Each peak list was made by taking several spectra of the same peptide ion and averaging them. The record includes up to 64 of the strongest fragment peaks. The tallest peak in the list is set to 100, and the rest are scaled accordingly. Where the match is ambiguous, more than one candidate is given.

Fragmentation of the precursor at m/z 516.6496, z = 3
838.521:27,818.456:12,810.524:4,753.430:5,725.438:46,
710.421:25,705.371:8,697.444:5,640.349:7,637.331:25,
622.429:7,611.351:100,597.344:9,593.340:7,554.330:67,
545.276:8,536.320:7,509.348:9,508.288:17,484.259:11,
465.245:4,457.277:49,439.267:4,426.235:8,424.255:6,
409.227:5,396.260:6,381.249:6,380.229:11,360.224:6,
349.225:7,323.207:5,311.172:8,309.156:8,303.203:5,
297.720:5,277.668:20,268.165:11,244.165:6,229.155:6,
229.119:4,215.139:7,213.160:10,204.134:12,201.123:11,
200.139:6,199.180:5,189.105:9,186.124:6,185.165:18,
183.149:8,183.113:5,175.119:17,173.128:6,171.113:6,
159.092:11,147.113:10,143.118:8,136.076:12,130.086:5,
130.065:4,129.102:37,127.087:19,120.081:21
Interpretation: IKGPILCLVGPPGVGK
Certainty: 0.99
Alternative assignments: none in contention
Mods: none | Formula: C72H126N18O17S | Intensity explained: 60% | Cleavages seen: 12 of 15 | Protein match: Lon protease (lon, P0A9M0) | Position in protein: 347-362
Interpreted peaks: [(147.113, "y1"), (204.134, "y2"), (303.203, "y3"), (360.224, "y4"), (457.277, "y5"), (554.330, "y6"), (277.668, "y6++"), (611.351, "y7"), (710.421, "y8"), (396.260, "b4"), (509.348, "b5"), (622.429, "b6"), (725.438, "b7"), (838.521, "b8"), (129.102, "y1-H2O"), (130.086, "y1-NH3"), (186.124, "y2-H2O"), (697.444, "a7"), (810.524, "a8"), (185.165, "internal-LV-CO"), (213.160, "internal-LV"), (268.165, "internal-GPI"), (309.156, "internal-GPPG"), (311.172, "internal-PGVG"), (381.249, "internal-GPIL")]

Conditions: Organism(s): Escherichia coli. Spectra were acquired by HCD fragmentation.